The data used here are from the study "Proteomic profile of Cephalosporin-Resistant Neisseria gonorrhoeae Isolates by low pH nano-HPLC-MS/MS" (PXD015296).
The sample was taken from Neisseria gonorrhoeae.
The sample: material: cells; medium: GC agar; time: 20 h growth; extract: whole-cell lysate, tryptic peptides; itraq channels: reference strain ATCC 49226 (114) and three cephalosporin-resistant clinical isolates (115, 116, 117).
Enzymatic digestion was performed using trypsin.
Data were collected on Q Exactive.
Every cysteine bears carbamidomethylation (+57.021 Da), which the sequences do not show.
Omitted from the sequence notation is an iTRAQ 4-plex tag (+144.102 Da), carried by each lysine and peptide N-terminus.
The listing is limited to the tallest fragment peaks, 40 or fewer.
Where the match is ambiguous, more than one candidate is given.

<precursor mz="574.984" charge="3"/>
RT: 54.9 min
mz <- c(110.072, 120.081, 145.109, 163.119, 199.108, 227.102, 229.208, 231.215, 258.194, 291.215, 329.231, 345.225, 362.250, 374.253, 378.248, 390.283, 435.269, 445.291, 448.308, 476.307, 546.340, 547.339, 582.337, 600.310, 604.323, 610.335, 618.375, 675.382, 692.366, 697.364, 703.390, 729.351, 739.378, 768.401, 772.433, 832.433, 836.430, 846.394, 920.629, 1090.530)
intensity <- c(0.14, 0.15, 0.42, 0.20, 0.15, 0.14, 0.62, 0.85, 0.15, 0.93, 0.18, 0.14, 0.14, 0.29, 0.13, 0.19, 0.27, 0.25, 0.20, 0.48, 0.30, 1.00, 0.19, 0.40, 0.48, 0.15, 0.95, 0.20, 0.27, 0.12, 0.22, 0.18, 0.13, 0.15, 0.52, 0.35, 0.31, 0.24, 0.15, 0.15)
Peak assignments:
291.215	y(1) +K
610.335	y(4) +TAM[Oxidation]
739.378	y(5) +E
836.430	y(6) +P
258.194	b(1) +I
329.231	b(2) +A
547.339	b(4) +FA
618.375	b(5) +A
374.253	y(2)-CH4SO
445.291	y(3)-CH4SO
546.340	y(4)-CH4SO
675.382	y(5)-CH4SO
772.433	y(6)-CH4SO
448.308	a(3)
120.081	imm F
145.109	cleaved tag
Candidates:
1) IAFAAPATPETAM[Oxidation]K (98%)
Elemental formula: C72[13C]6H127N17[15N]2O22S
Calculated mass: 1721.9266 Da
Matched intensity: 49%
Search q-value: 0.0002
Measured neutral mass: 1721.930 Da
Order not fixed by the main ion series: F3-A4, P6-T8, T11-M13